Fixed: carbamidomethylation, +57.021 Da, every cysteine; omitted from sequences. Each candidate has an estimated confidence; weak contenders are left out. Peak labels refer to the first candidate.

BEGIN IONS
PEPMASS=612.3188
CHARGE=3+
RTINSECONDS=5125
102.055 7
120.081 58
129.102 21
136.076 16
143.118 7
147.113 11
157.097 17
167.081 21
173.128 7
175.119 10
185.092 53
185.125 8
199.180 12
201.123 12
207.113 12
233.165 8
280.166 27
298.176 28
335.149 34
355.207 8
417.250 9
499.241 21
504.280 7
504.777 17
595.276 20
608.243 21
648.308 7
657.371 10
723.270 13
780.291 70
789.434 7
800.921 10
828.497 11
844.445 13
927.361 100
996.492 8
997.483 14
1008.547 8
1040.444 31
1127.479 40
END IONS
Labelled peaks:
147.113,y1
789.434,y7
657.371,y12 2+
800.921,y15 2+
844.445,y16 2+
129.102,y1-H2O
201.123,y2-NH3
207.113,a2
102.055,imm(E)
120.081,imm(F)
Candidate peptides:
1. FSDATPKEAVEEILSAK - 90%
PTMs: none; Mass error: -0.8 ppm; Bond coverage: 5 of 16; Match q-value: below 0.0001

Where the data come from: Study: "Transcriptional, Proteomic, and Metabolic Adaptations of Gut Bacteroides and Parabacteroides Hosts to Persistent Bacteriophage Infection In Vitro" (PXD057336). Digestion: trypsin. Tandem mass spectra were obtained on Orbitrap Exploris 480 by means of HCD fragmentation.